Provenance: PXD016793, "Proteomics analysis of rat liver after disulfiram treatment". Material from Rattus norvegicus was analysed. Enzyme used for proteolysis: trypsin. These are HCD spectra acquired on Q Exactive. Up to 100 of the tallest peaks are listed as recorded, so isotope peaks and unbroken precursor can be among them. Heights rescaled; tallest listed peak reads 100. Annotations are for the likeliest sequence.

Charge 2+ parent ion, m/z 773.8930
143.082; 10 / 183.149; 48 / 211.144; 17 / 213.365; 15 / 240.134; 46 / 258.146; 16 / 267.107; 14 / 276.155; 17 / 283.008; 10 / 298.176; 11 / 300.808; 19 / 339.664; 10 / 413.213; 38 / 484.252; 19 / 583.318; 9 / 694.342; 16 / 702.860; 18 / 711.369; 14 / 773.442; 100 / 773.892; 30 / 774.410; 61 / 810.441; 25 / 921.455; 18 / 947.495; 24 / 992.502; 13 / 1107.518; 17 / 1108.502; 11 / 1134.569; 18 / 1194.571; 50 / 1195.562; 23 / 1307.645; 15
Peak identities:
y2+ +EK: 276.155
y3+ +H: 413.213
y4+ +A: 484.252
y5+ +V: 583.318
y6+ +Q: 711.369
y7+ +V: 810.441
y8+ +H: 947.495
y9+ +C(cam): 1107.518
y10+ +S: 1194.571
y11+ +I: 1307.645
y12++ +P: 702.860
b2+ +AA: 143.082
b3+ +P: 240.134
b11+: 1134.569
y2-H2O+: 258.146
y6-NH3+: 694.342
precursor++: 773.892
int. PI-CO: 183.149
int. PI: 211.144
int. HE: 267.107
int. PIS: 298.176
Sequence: AAPISC(cam)HVQVAHEK
Chance of being right: 99%
Modified residues: carbamidomethylation on C6
Monoisotopic mass: 1545.7722 Da
Error: -0.5 ppm
Explained intensity: 63%
Bond coverage: 11 of 13
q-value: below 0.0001
From protein: Glucokinase regulatory protein (Gckr, Q07071)
Position in protein: 554-567
Stretches of unproven order: E13-K14